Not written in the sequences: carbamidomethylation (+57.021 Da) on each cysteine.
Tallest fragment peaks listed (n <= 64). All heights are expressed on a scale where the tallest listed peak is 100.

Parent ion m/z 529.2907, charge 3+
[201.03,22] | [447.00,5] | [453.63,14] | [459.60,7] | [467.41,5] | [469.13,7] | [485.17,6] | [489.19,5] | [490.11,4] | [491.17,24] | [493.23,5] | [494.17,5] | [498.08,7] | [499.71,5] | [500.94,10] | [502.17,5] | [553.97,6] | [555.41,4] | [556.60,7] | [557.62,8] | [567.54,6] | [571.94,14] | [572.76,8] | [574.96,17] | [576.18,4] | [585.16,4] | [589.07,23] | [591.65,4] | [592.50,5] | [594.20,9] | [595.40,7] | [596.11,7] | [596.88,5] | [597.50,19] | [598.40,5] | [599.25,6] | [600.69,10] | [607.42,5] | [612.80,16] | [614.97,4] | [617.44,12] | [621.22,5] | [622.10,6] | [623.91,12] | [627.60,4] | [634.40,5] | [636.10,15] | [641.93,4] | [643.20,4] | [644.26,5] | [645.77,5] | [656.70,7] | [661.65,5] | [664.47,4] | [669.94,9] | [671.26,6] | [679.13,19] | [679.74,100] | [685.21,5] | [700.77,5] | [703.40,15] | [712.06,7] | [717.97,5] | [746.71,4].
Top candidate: DISKLALRSKEYY, probability 99%
Precursor error: -0.6 ppm
Intensity explained: 31%
Backbone bonds with an ion: 4 of 12
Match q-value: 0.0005
Measured neutral mass: 1584.850 Da
Peaks accounted for: 679.74 (y11²⁺), 491.17 (y12³⁺), 201.03 (a2), 636.10 (y10²⁺), 571.94 (y9²⁺), 453.63 (y11³⁺)

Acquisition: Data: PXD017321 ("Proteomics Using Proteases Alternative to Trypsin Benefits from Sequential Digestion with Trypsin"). Organism(s): Schizosaccharomyces pombe OY26. Experimental condition: strain: oy26; material: whole cell lysate; extract: in-gel digest with AspN. Digestion enzyme: Asp-N. The mass spectrometer used was LTQ Orbitrap Elite, with CID as the fragmentation method. Fragment masses are of low resolution, good to about 0.5 m/z.